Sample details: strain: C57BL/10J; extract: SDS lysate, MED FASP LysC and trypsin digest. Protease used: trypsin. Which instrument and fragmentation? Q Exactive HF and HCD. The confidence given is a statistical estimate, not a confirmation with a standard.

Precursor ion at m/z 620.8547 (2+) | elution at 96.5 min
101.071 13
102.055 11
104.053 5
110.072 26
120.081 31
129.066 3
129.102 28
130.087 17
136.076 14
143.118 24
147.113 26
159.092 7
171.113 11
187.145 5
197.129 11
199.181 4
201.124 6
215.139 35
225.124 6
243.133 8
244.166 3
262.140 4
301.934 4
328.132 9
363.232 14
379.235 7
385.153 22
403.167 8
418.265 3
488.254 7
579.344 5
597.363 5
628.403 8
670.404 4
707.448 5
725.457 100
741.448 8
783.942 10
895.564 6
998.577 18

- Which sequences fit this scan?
  * ELCGLPPIASLK - very high, 99%

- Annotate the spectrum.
  102.055 is a1, 129.102 is y1-H2O, 130.087 is y1-NH3, 143.118 is internal GL-CO, 147.113 is y1, 171.113 is internal GL, 201.124 is internal SL, 215.139 is a2, 225.124 is b2-H2O, 243.133 is b2, 328.132 is b3-H2O, 363.232 is y7 2+, 379.235 is internal PPIA, 385.153 is b4-H2O, 403.167 is b4, 418.265 is y4, 628.403 is y6, 707.448 is y7-H2O, 725.457 is y7, 895.564 is y9, 998.577 is y10